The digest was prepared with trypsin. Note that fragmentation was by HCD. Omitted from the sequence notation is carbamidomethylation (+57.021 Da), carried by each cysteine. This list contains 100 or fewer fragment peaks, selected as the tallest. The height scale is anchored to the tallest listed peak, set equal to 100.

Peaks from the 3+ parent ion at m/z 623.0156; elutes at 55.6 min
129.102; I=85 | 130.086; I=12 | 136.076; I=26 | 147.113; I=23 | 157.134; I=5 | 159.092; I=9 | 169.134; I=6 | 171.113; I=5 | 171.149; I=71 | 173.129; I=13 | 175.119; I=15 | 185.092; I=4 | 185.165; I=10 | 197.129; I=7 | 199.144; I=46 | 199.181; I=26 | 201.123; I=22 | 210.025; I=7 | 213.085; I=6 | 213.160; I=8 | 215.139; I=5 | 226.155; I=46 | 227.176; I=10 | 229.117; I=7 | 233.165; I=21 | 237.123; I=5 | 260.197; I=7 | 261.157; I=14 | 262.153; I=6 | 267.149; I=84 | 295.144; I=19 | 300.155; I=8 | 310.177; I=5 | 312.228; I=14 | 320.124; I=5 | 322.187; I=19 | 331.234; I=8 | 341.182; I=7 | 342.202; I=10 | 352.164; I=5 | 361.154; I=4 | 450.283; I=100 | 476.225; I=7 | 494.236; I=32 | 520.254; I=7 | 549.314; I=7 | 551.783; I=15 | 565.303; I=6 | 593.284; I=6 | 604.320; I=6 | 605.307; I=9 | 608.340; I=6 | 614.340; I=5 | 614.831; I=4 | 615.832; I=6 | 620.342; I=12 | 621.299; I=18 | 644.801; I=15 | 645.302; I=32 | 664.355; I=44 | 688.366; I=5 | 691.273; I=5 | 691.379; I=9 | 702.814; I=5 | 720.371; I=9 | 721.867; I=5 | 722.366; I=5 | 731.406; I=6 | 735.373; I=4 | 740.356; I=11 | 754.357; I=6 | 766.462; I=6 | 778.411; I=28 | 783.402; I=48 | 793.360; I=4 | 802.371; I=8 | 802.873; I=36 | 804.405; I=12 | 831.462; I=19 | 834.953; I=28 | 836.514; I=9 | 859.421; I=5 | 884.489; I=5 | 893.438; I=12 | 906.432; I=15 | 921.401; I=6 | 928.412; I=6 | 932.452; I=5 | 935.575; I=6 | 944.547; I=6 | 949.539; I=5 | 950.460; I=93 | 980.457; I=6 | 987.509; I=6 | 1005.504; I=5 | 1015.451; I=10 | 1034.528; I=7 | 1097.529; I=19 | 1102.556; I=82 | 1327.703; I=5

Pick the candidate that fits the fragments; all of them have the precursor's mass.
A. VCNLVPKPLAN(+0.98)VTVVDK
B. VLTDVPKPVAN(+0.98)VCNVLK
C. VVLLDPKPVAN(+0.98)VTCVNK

The peptide is VVLLDPKPVAN(+0.98)VTCVNK (C). The counts of b and y ions that match are 3 for A, 4 for B and 18 for C.

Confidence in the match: 0.99
Labelled peaks:
129.102 → y1-H2O
130.086 → y1-NH3
147.113 → y1
171.149 → a2
199.144 → b2
261.157 → y2
312.228 → b3
341.182 → internal-DPK
342.202 → internal-LLD
361.154 → internal-VTC
520.254 → y4
551.783 → y10++
608.340 → internal-PKPVAN(+0.98)
615.832 → y11++
621.299 → y5
664.355 → y12++
720.371 → y6
721.867 → y13++
722.366 → y13++ isotope
778.411 → y14++
834.953 → y15++
884.489 → y16++
906.432 → y8
1005.504 → y9
1102.556 → y10
1327.703 → y12